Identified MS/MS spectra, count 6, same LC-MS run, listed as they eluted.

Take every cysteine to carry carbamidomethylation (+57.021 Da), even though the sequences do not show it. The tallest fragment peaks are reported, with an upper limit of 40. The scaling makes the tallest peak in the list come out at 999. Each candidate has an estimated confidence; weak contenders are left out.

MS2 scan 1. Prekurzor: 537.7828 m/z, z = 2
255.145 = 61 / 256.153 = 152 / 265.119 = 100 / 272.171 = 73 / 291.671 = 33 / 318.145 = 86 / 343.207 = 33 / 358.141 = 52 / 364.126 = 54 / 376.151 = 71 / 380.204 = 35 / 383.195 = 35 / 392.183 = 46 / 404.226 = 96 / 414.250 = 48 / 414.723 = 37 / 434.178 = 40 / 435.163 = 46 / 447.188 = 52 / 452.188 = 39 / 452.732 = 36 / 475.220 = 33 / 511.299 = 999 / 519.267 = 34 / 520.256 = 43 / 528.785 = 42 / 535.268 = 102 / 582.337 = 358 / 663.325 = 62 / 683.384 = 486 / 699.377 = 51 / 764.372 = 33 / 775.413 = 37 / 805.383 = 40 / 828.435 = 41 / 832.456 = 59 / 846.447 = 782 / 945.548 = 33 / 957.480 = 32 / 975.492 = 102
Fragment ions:
* 272.171 = y2 +PR
* 343.207 = y3 +A
* 414.250 = y4 +A
* 511.299 = y5 +P
* 256.153 = y5^2+
* 582.337 = y6 +A
* 291.671 = y6^2+
* 683.384 = y7 +T
* 846.447 = y8 +Y
* 975.492 = y9 +E
* 392.183 = b3 +VEY
* 255.145 = y2-NH3
* 828.435 = y8-H2O
* 414.723 = y8-H2O^2+
* 957.480 = y9-H2O
* 475.220 = b4-H2O
* 265.119 = int YT
Possible sequences:
  VEYTAPAAPR (confident, 99%)
Measured neutral mass: 1073.551 Da; Specificity: one end was not made by the enzyme

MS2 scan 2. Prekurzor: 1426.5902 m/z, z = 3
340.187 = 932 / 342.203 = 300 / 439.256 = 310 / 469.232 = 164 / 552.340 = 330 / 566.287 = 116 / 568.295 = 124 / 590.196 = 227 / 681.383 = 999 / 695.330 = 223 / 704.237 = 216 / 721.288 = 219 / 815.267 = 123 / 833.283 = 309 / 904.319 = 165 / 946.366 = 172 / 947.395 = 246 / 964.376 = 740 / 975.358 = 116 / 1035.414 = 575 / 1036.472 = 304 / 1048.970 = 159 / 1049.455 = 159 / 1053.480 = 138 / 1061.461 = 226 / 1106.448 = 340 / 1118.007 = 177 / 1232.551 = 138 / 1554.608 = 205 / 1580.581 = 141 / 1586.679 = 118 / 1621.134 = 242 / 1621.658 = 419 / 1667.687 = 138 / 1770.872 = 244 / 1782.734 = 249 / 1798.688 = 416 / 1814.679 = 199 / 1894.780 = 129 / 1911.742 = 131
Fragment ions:
* 721.288 = y6
* 964.376 = y9 +GGE
* 1035.414 = y10 +A
* 1106.448 = y11 +A
* 1580.581 = y15
* 1814.679 = y17 +SF
* 1621.134 = y30^2+
* 342.203 = b3 +VIE
* 439.256 = b4 +P
* 552.340 = b5 +I
* 681.383 = b6 +E
* 1053.480 = b19^2+
* 1118.007 = b20^2+ +E
* 946.366 = y9-H2O
* 340.187 = int IEP
* 469.232 = int EPIE
* 566.287 = int PIEPE
* 695.330 = int PIEPEE
Possible sequences:
  VIEPIEPEEPAGRGEDEEEELDSFDDDEAAGGESEEDEI isolated at M+1 (fairly confident, 90%)
Measured neutral mass: 4276.749 Da (M+1 peak)

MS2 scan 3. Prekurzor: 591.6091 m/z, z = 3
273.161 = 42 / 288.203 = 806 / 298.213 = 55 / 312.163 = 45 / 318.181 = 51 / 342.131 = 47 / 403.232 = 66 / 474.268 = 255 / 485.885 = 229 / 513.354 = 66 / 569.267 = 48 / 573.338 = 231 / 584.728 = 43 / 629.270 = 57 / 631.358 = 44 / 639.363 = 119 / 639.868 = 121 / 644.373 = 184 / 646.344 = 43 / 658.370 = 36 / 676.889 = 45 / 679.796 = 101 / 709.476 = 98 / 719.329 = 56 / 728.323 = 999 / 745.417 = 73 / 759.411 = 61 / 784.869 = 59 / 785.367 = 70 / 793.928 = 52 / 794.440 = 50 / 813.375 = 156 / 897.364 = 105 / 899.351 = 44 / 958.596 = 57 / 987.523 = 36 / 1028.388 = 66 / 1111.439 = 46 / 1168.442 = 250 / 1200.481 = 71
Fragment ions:
* 288.203 = y2 +LR
* 403.232 = y3 +D
* 474.268 = y4 +A
* 573.338 = y5 +V
* 644.373 = y6 +A
* 745.417 = y7 +T
* 629.270 = y11^2+
* 679.796 = y12^2+ +T
* 728.323 = y13^2+ +P
* 485.885 = y13^3+
* 784.869 = y14^2+ +L
* 813.375 = y15^2+ +G
* 318.181 = b3 +FGL
* 897.364 = b8
* 1028.388 = b9 +M
* 1200.481 = b11 +TA
* 719.329 = y13-H2O^2+
* 1111.439 = b10-H2O
* 785.367 = y14^2+ iso1
Possible sequences:
  FGLPTDEDMTAVADLR and a sodium ion in place of a proton (+21.982 Da), position not fixed by the fragments (fairly confident, 90%)
Measured neutral mass: 1771.805 Da

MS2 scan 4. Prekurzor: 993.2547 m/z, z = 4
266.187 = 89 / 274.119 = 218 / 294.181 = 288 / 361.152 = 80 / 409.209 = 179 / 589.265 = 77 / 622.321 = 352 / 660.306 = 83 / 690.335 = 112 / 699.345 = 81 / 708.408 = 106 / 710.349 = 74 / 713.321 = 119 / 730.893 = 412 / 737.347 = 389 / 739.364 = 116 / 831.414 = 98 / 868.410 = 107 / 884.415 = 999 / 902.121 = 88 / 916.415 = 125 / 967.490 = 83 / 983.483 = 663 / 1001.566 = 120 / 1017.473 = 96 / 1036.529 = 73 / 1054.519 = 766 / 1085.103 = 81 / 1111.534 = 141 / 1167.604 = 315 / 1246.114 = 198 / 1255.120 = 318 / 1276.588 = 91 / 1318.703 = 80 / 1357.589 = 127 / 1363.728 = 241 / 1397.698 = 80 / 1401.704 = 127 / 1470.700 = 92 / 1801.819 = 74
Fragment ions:
* 294.181 = y2 +FK
* 409.209 = y3 +D
* 622.321 = y6 +GGV
* 737.347 = y7 +D
* 884.415 = y8 +F
* 983.483 = y9 +V
* 1054.519 = y10 +A
* 1167.604 = y11 +I
* 1363.728 = y13 +PV
* 730.893 = y14^2+ +P
* 1318.703 = y25^2+
* 274.119 = b2 +SW
* 361.152 = b3 +S
* 589.265 = b5 +LD
* 660.306 = b6 +A
* 916.415 = b9 +AGQ
* 1017.473 = b10 +T
* 1276.588 = b13 +TGT
* 1801.819 = b18
* 1255.120 = b25^2+
* 1401.704 = b28^2+ +PPV
* 713.321 = b7-H2O
* 1246.114 = b25-H2O^2+
Possible sequences:
  SWSLDAAGQTTGTGPIEEPKPQLSGPPVIAVFDGGVDFK isolated at M+1 (confident, 99%)
Measured neutral mass: 3968.990 Da (M+1 peak)

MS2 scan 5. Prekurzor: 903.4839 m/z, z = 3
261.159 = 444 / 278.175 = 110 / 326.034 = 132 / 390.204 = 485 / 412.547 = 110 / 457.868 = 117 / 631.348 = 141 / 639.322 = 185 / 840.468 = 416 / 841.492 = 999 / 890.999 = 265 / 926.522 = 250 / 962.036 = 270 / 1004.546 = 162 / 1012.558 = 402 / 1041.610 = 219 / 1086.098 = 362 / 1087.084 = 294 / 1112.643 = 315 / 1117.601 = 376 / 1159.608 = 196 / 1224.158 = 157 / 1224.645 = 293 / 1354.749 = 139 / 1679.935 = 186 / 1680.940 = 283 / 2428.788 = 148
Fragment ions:
* 631.348 = y6
* 841.492 = y8 +PI
* 1041.610 = y10 +SL
* 1112.643 = y11 +A
* 1354.749 = y13 +EI
* 1679.935 = y16 +PVE
* 840.468 = y16^2+
* 890.999 = y17^2+ +T
* 926.522 = y18^2+ +A
* 962.036 = y19^2+ +A
* 1012.558 = y20^2+ +T
* 1086.098 = y21^2+ +F
* 1159.608 = y22^2+ +F
* 1224.158 = y23^2+ +E
* 261.159 = b2 +FL
* 390.204 = b3 +E
* 1224.645 = b11
* 1680.940 = y16 iso1
Possible sequences:
  FLEFFTAATPVEEIASLPIGSRPSK isolated at M+1 (confident, 99%)
Measured neutral mass: 2707.430 Da (M+1 peak)

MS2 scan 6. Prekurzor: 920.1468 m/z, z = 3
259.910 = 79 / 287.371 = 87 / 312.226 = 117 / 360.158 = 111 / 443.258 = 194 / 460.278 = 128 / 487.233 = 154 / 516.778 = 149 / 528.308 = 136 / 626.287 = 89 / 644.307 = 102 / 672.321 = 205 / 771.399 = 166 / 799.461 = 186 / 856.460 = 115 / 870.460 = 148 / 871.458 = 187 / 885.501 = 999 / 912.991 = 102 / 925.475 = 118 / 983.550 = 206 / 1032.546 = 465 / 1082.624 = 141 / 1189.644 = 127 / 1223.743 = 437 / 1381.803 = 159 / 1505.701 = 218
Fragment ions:
* 460.278 = y4
* 885.501 = y8
* 443.258 = y8^2+
* 1032.546 = y9 +M[Oxidation]
* 516.778 = y9^2+
* 1505.701 = y14
* 672.321 = b7
* 771.399 = b8 +V
* 870.460 = b9 +V
* 983.550 = b10 +L
* 1082.624 = b11 +V
* 871.458 = b9 iso1
Possible sequences:
  GADVTDIVVLVVASDDGVM[Oxidation]PQTVEAIK isolated at M+1 (fairly confident, 90%)
Measured neutral mass: 2757.419 Da (M+1 peak)

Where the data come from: The sample was taken from Myxococcus xanthus DK 1622. Recorded for this sample: strain: DK1622 background; material: cells. Peptides were generated by digestion with trypsin. Acquisition details: instrument Orbitrap Exploris 480, fragmentation HCD.